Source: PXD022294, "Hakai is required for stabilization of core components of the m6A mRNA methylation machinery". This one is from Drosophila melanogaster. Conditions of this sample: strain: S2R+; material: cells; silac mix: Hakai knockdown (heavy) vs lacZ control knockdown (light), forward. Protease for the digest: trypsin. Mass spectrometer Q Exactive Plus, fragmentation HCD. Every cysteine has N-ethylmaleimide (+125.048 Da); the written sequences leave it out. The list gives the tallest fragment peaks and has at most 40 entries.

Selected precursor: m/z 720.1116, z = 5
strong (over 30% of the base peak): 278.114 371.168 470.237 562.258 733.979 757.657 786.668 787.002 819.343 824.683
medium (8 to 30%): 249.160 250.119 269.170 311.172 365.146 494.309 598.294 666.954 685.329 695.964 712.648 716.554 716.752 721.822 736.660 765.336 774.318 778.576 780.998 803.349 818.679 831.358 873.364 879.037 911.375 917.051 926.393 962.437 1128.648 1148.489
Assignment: NQQVQSYNYNSANSFGM(+15.99)HSYHPQGNHM(+15.99)NPGR - 90%
PTMs: oxidation on M17 and oxidation on M27; Chemical formula: C150H214N50O51S2; Matched intensity: 65%; Cleavages seen: 14 of 30; Source protein: TAR DNA-binding protein 43 (TBPH, Q8SXP8); Taxon: Drosophila melanogaster; Order not fixed by the main ion series: N1-Q3, G16-H21, P22-R31
Peak identities: 562.258 y10(2+) | 926.393 y16(2+) | 666.954 y17(3+) | 695.964 y18(3+) | 733.979 y19(3+) | 757.657 y20(3+) | 786.668 y21(3+) | 824.683 y22(3+) | 879.037 y23(3+) | 917.051 y24(3+) | 371.168 b3 | 470.237 b4 | 598.294 b5 | 685.329 b6 | 962.437 b8 | 831.358 b7-17 | 250.119 internal YN-28 | 278.114 internal YN | 365.146 internal SYN | 787.002 y21(3+)+i